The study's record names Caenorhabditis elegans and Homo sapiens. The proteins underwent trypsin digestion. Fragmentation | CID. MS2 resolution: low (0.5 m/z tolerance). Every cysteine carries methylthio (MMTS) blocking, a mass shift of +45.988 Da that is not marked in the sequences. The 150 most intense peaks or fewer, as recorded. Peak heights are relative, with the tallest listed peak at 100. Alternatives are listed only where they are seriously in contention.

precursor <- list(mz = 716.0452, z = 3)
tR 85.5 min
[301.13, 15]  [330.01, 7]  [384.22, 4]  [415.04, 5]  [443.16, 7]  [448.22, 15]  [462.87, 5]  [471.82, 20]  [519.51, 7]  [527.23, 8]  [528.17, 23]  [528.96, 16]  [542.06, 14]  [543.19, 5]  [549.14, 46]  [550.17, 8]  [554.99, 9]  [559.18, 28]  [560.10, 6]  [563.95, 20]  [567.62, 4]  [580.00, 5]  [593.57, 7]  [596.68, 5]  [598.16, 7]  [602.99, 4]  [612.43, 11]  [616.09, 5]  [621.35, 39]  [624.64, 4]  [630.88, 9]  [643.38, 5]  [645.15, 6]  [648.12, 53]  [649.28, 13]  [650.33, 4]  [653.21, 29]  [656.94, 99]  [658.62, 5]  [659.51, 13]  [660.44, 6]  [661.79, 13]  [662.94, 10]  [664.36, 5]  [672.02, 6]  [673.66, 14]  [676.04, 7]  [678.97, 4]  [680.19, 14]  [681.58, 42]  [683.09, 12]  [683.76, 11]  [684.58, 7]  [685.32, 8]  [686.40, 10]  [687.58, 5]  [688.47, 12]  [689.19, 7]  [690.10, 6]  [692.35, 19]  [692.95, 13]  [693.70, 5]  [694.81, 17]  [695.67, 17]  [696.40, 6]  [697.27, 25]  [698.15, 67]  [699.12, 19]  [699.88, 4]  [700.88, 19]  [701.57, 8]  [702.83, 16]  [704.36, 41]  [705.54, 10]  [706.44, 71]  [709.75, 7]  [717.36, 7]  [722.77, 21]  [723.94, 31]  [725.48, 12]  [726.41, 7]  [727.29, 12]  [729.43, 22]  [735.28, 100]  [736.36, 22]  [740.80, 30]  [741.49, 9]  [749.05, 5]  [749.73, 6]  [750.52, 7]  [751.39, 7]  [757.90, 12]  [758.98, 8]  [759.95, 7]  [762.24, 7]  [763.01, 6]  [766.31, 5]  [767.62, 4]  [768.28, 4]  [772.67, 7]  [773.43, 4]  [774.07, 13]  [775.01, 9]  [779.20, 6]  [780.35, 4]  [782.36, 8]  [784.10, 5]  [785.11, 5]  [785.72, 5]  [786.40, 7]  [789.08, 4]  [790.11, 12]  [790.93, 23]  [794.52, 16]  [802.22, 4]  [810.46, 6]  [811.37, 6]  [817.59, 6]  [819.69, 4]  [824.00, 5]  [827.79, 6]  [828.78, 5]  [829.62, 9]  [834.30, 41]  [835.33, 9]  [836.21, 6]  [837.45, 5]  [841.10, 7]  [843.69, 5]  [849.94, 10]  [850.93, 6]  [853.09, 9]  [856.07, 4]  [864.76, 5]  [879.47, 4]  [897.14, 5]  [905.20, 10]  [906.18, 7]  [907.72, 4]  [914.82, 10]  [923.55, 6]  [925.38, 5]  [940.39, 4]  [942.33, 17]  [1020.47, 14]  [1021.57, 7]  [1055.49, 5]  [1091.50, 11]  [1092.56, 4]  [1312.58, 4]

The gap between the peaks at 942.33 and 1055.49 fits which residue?
For a gap of 113.16, the match is leucine or isoleucine (L/I), with residue mass 113.08.

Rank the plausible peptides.
QAM[+15.9949]LVGVNLLADAVSVTM[+15.9949]GPK (99%)

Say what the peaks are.
| m/z | ion |
|---|---|
| 301.13 | y3 |
| 448.22 | y4 |
| 549.14 | y5 |
| 648.12 | y6 |
| 735.28 | y7 |
| 834.30 | y8 |
| 1020.47 | y10 |
| 1091.50 | y11 |
| 659.51 | y13^2 |
| 794.52 | y16^2 |
| 559.18 | b5 |
| 942.33 | b9 |
| 1055.49 | b10 |
| 528.17 | b10^2 |
| 563.95 | b11^2 |
| 621.35 | b12^2 |
| 1312.58 | b13 |
| 656.94 | b13^2 |
| 706.44 | b14^2 |
| 849.94 | b17^2 |
| 330.01 | b3-NH3 |
| 598.16 | b6-H2O |
| 925.38 | b9-NH3 |
| 740.80 | b15-H2O^2 |
| 697.27 | b7-H2O or b14-H2O^2 |
| 550.17 | y5 M+1 |
| 560.10 | b5 M+1 |
| 649.28 | y6 M+1 |
| 736.36 | y7 M+1 |
| 835.33 | y8 M+1 |
| 1021.57 | y10 M+1 |
| 1092.56 | y11 M+1 |

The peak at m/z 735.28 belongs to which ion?
m/z 735.28, ion y7, the last 7 residues (SVTMGPK), charge 1+.

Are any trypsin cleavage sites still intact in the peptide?
No, none.

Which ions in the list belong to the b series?
b5, b9, b10, b11, b12, b13, b14 and b17.